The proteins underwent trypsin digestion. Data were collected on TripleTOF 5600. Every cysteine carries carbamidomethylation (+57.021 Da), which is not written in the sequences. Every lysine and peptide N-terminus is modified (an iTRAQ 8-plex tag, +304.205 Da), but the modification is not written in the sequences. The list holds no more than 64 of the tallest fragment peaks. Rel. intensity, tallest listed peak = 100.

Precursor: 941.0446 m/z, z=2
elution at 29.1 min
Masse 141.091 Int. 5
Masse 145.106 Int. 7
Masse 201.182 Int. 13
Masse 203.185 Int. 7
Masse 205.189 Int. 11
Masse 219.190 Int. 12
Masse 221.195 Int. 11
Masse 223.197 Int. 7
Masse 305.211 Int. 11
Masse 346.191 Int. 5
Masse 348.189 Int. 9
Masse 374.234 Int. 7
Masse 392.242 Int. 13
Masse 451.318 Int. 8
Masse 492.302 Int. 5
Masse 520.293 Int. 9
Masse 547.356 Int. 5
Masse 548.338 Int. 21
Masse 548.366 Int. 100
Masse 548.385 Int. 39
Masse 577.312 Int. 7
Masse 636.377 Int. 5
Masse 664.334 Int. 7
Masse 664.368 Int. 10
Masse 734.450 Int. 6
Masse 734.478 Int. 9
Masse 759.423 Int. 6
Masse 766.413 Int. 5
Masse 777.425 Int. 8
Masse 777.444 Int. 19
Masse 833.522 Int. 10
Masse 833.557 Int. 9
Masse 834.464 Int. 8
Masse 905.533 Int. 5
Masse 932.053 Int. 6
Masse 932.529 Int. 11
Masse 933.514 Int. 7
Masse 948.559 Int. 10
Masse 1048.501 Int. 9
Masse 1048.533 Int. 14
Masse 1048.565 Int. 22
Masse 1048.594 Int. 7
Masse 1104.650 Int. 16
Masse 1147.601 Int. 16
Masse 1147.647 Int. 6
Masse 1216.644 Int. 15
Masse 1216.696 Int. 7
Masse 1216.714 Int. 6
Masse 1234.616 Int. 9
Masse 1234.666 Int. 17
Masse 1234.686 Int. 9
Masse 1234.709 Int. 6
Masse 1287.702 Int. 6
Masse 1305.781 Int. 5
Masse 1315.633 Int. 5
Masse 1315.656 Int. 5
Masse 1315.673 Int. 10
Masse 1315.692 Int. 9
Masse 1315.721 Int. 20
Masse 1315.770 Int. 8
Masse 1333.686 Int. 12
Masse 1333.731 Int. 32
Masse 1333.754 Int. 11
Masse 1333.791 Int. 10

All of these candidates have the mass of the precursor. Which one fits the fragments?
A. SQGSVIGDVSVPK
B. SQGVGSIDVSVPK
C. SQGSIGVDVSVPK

The answer is C, SQGSIGVDVSVPK.

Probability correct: 0.99
Fragment matches: 305.211 cleaved tag | 392.242 b1 | 451.318 y1 | 492.302 a2 | 520.293 b2 | 548.366 y2 | 664.368 b4 | 734.478 y4 | 759.423 b5-H2O | 777.444 b5 | 834.464 b6 | 905.533 a7 | 932.053 precursor-H2O²⁺ | 932.529 precursor-NH3²⁺ | 933.514 b7 | 948.559 y6 | 1048.565 b8 | 1104.650 y8 | 1147.647 b9 | 1216.644 b10-H2O | 1234.666 b10 | 1315.721 b11-H2O | 1333.731 b11